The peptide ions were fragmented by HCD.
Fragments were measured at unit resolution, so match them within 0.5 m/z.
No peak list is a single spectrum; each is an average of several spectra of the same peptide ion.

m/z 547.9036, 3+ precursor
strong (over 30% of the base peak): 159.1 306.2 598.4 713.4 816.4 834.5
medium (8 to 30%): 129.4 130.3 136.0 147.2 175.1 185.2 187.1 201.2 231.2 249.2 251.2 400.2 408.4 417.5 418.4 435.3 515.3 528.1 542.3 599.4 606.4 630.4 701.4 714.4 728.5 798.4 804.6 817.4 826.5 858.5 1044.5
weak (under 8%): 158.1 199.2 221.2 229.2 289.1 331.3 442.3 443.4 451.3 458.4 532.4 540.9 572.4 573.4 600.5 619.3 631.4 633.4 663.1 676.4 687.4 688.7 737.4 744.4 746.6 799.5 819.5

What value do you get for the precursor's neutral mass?
A neutral mass of 1640.689 Da follows from (m/z − 1.00728) × 3.

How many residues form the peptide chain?
It contains 13 residues.

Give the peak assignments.
y(1) +R (175.1), y(2) +M (306.2), y(3) +E (435.3), y(4) +Y (598.4), y(5) +D (713.4), y(6) +I (826.5), y(11)++ (728.5), b(2) +DA (187.1), b(4) +GR (400.2), b(5) +D (515.3), b(6) +W (701.4), b(7) +D (816.4), b(9) +ID (1044.5), y(1)-NH3 (158.1), y(2)-NH3 (289.1), b(7)-H2O (798.4), prec-H2O+++ (542.3), imm(W) (159.1), y(4) 13C (599.4), y(5) 13C (714.4), b(7) 13C (817.4)

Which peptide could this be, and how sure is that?
* DAGRDWDIDYEMR, probability 99%

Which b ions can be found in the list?
b2, b4, b5, b6, b7 and b9.

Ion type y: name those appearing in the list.
y1, y2, y3, y4, y5, y6 and y11.